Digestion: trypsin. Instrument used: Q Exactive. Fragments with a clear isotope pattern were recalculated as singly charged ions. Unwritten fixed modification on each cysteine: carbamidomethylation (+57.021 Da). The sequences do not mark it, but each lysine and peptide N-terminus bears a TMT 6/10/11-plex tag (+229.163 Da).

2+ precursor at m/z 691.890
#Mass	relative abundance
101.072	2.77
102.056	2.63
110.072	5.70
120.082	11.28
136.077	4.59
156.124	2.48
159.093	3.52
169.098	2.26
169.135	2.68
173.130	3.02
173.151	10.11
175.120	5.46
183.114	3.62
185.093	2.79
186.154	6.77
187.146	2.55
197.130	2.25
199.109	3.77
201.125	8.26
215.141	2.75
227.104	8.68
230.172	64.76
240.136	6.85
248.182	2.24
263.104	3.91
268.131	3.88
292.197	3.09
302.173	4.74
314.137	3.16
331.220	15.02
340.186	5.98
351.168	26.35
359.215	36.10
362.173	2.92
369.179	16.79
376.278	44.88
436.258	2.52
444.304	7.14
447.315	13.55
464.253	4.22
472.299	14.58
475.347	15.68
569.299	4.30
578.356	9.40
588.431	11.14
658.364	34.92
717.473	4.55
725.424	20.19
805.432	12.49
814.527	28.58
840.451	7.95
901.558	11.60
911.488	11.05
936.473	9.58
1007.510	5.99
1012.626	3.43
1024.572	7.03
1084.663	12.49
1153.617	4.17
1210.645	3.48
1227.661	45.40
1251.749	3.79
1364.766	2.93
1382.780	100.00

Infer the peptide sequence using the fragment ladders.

Precursor record: m/z 691.890 | charge 2+ | neutral mass 1381.765 Da.

Take water plus a proton (19.018) as the start and read the y series from the C-terminus:
y1 376.278: +357.260 = K(+229.16)
y2 447.315: +71.037 = A
y3 578.356: +131.041 = M
y4 725.424: +147.068 = F
y5 840.451: +115.027 = D
y6 911.488: +71.037 = A
y7 1024.572: +113.084 = L/I
From: last y ion; to: whole peptide (MH+); difference: 358.20 = E with the terminal +229.16

Reading from the N-terminal end, the b series starts at a proton (1.007):
b1 359.215: +358.208 = E with the terminal +229.16
b2 472.299: +113.084 = L/I
b? 658.364: +186.065 = a gap (could be W, or A + D, or E + G, in either order)
b? 805.432: +147.068 = F
b? 936.473: +131.041 = M
b? 1007.510: +71.037 = A
Step from the final b ion to the whole peptide (MH+ - H2O): 357.25 = K(+229.16)

Calculated mass 1381.768 Da; matched peptide EIADFMAK. Caveat: nothing in these steps tells L from I.

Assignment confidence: very strong
Matched peaks: imm E (102.056); imm F (120.082); whole tag (230.172); a1 (331.220); b1 (359.215); y1 (376.278); a2 (444.304); y2 (447.315); b2 (472.299); y3 (578.356); b4 (658.364); y4 (725.424); b5 (805.432); y5 (840.451); y6 (911.488); b6 (936.473); b7 (1007.510); y7 (1024.572); prec (1382.780)